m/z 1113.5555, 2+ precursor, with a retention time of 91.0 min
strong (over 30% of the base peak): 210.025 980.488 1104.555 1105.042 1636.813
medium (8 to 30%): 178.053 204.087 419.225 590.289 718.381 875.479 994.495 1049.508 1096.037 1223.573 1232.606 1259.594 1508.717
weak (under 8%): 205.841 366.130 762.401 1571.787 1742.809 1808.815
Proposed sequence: VIRDFMIQGGDFEKGNGTGGK
Match probability: 0.90
PTMs: none | Molecular formula: C96H152N28O31S | Calculated mass: 2225.0899 Da | Organism: Arabidopsis thaliana | Precursor neutral mass: 2225.096 Da | Order not shown by the fragments: V1-D4, F5-M6, G9-D11, F12-E13, G15-N16, G17-K21
Identified fragments:
y5 419.225
y7 590.289
y8 718.381
b6 762.401
b7 875.479
y10 994.495
precursor-H2O++ 1104.555
precursor-NH3++ 1105.042
y13 1223.573
b11 1232.606
b13 1508.717
b14 1636.813
y17 1742.809

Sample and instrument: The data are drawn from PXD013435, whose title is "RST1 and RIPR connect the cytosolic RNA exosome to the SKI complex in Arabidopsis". The origin of the sample is Arabidopsis thaliana. Recorded for this sample: strain: Col-0; material: flower buds. The peptides come from proteins digested with trypsin. What were the spectra measured on? Q Exactive.